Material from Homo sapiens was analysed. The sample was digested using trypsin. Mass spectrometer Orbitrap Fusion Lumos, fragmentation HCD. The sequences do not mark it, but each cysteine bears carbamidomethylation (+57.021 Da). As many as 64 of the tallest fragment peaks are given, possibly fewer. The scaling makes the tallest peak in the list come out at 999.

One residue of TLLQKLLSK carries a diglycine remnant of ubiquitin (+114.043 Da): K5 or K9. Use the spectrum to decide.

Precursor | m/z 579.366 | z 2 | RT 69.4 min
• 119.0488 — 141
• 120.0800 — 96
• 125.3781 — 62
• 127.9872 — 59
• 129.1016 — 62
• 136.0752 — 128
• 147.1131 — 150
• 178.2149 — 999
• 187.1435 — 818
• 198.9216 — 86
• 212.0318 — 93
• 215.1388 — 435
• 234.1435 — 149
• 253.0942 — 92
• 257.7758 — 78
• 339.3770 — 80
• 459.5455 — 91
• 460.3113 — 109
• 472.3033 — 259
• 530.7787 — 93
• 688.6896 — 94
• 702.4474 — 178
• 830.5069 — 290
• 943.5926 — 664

K5 fits y1 at 147.1131, y2 at 234.1435 and y4 at 460.3113; the alternative, K9, fails to. The modification is placed on K5, which gives TLLQK(gg)LLSK.

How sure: confident, 99%
Annotation: 147.1131 y1, 234.1435 y2, 460.3113 y4, 702.4474 y5, 830.5069 y6, 943.5926 y7, 472.3033 y7++, 215.1388 b2, 129.1016 y1-H2O, 187.1435 a2